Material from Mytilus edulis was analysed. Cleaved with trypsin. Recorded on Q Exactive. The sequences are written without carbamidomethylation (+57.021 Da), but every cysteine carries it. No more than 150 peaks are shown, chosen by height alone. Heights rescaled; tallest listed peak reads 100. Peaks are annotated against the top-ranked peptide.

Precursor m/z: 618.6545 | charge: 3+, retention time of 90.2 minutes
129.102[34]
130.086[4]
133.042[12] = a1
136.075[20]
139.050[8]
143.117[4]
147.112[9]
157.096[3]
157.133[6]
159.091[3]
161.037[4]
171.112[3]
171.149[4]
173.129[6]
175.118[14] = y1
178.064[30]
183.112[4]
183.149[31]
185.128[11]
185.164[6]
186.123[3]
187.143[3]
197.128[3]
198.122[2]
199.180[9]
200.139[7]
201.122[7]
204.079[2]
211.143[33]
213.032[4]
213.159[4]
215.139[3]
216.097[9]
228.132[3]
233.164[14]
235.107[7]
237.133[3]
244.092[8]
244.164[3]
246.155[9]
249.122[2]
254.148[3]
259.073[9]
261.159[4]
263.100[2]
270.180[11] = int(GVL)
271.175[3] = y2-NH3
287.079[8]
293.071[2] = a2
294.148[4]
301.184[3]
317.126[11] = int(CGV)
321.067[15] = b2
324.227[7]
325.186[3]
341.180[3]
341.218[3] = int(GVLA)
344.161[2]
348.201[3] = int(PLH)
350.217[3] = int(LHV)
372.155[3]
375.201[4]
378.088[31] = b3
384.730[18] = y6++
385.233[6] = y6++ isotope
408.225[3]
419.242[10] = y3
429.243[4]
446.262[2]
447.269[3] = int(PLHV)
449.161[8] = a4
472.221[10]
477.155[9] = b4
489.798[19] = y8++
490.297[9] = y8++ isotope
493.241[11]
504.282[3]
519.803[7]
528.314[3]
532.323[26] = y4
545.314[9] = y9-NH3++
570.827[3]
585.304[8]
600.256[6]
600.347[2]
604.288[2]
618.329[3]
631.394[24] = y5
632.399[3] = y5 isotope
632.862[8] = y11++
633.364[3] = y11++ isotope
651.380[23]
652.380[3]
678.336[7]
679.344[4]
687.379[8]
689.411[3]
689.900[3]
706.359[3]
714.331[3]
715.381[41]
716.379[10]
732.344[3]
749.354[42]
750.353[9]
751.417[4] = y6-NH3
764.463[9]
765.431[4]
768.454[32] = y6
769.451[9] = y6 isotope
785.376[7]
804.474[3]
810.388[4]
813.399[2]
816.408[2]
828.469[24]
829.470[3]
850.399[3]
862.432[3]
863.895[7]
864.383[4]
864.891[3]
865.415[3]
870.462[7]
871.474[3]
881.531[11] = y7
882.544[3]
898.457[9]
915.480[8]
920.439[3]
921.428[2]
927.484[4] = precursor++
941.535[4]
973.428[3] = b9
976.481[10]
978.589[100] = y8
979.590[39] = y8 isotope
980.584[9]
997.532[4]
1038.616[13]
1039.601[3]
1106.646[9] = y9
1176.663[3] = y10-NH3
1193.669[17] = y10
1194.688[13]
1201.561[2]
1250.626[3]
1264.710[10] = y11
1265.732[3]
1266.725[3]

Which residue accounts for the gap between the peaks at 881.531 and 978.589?
The separation is 97.058, consistent with proline (P) at residue mass 97.053.

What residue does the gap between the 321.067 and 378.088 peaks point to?
Gap of 57.021 observed, consistent with residue mass 57.021 for glycine (G).

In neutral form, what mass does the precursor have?
The value is 1852.942 Da, the product of (m/z − 1.00728) and 3.

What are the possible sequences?
CCGVLASQPLHVIMIR
ID confidence: confident, 99%

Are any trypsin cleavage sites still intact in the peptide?
Zero.

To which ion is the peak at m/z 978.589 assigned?
m/z 978.589 represents y8, namely the last 8 residues (PLHVIMIR), charge 1+.

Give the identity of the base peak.
The peak at m/z 978.589 is y8: the last 8 residues (PLHVIMIR), charge 1+.

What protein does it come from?
MTCH (MEDL_12121, A0A8S3QQS7), residues 132 to 147.